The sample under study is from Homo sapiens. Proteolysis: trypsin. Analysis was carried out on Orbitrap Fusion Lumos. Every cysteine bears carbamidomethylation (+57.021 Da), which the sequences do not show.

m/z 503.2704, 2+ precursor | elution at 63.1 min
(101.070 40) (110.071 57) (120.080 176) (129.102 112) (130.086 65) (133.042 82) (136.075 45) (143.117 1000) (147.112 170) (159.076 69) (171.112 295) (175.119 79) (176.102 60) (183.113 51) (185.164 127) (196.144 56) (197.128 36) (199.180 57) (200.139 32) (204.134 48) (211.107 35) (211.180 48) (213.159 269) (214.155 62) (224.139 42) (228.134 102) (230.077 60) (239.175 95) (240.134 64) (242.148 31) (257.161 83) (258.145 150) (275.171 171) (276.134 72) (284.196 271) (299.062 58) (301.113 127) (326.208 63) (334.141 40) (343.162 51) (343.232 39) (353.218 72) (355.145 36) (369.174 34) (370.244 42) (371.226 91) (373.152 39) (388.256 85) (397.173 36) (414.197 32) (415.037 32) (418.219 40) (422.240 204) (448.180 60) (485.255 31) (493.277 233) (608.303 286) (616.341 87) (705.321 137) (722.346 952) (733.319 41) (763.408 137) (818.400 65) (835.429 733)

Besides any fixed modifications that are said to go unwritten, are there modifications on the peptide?
Negative.

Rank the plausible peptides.
1. GLLNDAFQK (99%)

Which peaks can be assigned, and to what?
imm Q	101.070
imm F	120.080
y1-H2O+	129.102
y1-NH3+	130.086
a2+	143.117
y1+	147.112
b2+	171.112
int(LN-CO)	200.139
int(LN)	228.134
int(ND)	230.077
y2-H2O+	257.161
y2-NH3+	258.145
y2+	275.171
int(FQ)	276.134
b3+	284.196
int(NDA)	301.113
int(DAF)	334.141
int(LND)	343.162
int(LNDA)	414.197
y7++	418.219
y3+	422.240
int(NDAF)	448.180
y4+	493.277
y5+	608.303
y6-NH3+	705.321
y6+	722.346
y7-NH3+	818.400
y7+	835.429

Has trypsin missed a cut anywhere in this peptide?
No.

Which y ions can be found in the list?
y1, y2, y3, y4, y5, y6 and y7.

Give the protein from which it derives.
Bifunctional epoxide hydrolase 2 (EPHX2, P34913), residues 35 to 43.

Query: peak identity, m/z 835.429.
m/z 835.429 is y7+: the last 7 residues (LNDAFQK), charge 1+.